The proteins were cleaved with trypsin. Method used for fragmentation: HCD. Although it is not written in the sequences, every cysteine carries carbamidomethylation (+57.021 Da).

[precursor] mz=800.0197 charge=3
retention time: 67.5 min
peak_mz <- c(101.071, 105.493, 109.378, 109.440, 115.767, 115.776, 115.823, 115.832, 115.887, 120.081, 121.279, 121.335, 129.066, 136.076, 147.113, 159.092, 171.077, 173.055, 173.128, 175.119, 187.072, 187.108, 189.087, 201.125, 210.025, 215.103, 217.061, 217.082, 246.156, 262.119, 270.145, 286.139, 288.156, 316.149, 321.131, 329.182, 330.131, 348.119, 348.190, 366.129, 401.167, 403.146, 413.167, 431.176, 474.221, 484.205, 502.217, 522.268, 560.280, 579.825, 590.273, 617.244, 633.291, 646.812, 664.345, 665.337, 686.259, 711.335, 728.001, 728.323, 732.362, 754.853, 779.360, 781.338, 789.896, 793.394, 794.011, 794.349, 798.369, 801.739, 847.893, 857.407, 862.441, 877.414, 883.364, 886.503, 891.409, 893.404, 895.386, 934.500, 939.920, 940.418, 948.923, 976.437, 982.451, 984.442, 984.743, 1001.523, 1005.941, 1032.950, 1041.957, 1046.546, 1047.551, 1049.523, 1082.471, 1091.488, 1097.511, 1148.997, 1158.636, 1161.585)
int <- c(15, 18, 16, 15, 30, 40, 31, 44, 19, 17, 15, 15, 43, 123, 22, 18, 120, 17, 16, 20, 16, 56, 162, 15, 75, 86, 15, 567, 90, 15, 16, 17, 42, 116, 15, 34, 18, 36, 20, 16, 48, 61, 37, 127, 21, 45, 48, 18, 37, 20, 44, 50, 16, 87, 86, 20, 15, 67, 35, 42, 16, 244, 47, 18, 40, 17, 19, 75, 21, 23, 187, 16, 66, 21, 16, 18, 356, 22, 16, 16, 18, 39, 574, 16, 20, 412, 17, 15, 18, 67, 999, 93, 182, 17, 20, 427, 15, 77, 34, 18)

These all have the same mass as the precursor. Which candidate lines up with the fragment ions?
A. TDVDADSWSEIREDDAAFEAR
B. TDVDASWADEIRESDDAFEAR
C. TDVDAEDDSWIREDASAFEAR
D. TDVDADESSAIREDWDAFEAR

A, namely TDVDADSWSEIREDDAAFEAR. Ion types: b and y; matched: 20 for A, 12 for B, 12 for C and 14 for D.

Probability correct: 0.99
Assigned peaks: 175.119 (y1 +R) | 246.156 (y2 +A) | 522.268 (y4 +FE) | 664.345 (y6 +AA) | 590.273 (y10++) | 646.812 (y11++ +I) | 711.335 (y12++ +E) | 754.853 (y13++ +S) | 847.893 (y14++ +W) | 891.409 (y15++ +S) | 948.923 (y16++ +D) | 984.442 (y17++ +A) | 1041.957 (y18++ +D) | 1091.488 (y19++ +V) | 1148.997 (y20++ +D) | 217.082 (b2 +TD) | 316.149 (b3 +V) | 431.176 (b4 +D) | 502.217 (b5 +A) | 617.244 (b6 +D) | 939.920 (y16-H2O++) | 940.418 (y16-NH3++) | 1032.950 (y18-H2O++) | 413.167 (b4-H2O) | 484.205 (b5-H2O) | 686.259 (b7-H2O) | 189.087 (a2) | 288.156 (a3) | 474.221 (a5) | 794.011 (precursor-H2O+++) | 794.349 (precursor-NH3+++) | 187.072 (internal DA) | 187.108 (internal DV-CO) | 215.103 (internal DV) | 286.139 (internal VDA) | 330.131 (internal DVD) | 401.167 (internal DVDA) | 120.081 (F immonium) | 159.092 (W immonium)